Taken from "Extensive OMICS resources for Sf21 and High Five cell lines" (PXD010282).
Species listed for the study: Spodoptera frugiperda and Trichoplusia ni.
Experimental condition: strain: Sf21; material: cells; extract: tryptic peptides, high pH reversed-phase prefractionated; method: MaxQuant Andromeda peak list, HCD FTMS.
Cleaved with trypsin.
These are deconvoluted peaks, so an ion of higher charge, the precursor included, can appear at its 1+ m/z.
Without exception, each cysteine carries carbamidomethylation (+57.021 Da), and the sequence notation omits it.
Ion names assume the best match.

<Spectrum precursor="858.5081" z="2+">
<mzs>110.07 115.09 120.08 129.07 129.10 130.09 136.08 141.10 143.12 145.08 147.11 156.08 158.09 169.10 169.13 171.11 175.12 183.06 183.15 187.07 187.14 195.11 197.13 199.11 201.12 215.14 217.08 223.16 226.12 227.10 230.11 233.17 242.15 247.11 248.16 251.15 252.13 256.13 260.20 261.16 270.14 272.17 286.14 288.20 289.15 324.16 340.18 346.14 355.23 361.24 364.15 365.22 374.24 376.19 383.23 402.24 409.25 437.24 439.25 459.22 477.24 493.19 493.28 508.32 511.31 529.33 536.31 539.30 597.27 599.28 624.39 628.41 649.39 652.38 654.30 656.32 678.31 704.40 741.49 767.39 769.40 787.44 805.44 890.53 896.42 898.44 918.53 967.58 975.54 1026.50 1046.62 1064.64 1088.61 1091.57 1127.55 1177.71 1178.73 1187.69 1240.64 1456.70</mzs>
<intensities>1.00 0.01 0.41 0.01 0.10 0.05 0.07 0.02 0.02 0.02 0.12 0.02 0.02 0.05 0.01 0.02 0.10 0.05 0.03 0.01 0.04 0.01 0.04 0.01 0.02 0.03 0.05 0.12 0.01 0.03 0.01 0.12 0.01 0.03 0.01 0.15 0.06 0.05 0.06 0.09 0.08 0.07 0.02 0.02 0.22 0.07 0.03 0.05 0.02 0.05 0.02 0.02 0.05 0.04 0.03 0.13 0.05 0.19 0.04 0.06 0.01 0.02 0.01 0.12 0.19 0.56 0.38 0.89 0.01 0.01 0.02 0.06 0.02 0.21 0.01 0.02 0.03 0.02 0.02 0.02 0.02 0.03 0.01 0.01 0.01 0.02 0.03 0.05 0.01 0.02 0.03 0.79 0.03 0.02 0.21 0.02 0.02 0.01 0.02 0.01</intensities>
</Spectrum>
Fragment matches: imm(H) at 110.07, imm(F) at 120.08, y1-H2O+ at 129.10, y1-NH3+ at 130.09, int. PA-CO at 141.10, y1+ at 147.11, int. PA at 169.10, int. VP-CO at 169.13, int. TL-CO at 187.14, int. PP at 195.11, int. VP at 197.13, int. PE-CO at 199.11, int. TL at 215.14, int. LH-CO at 223.16, int. PE at 227.10, int. LH at 251.15, int. PAT-H2O at 252.13, y2+ at 260.20, a2+ at 261.16, int. PAT at 270.14, b2+ at 289.15, int. PPE at 324.16, int. PEI at 340.18, y3+ at 361.24, a3+ at 374.24, int. PATL at 383.23, b3+ at 402.24, int. LPPE at 437.24, int. PEIV at 439.25, a4+ at 511.31, y5+ at 529.33, int. PPEIV at 536.31, b4+ at 539.30, a5+ at 624.39, y6+ at 628.41, b5+ at 652.38, y7+ at 741.49, y9+ at 967.58, b8+ at 975.54, y10-H2O+ at 1046.62, y10+ at 1064.64, b9+ at 1088.61, y11+ at 1177.71, b10+ at 1187.69
Top candidate: [+27.9949]-IFLHLPPEIVPATLK
Posterior probability: 90%
Could also be: none
PTMs: formylation on the N-terminus
Chemical formula: C84H134N18O20
Bonds covered: 11 of 14
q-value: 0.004
Measured neutral mass: 1715.002 Da
Order not shown by the fragments: I1-F2, P7-E8, P11-A12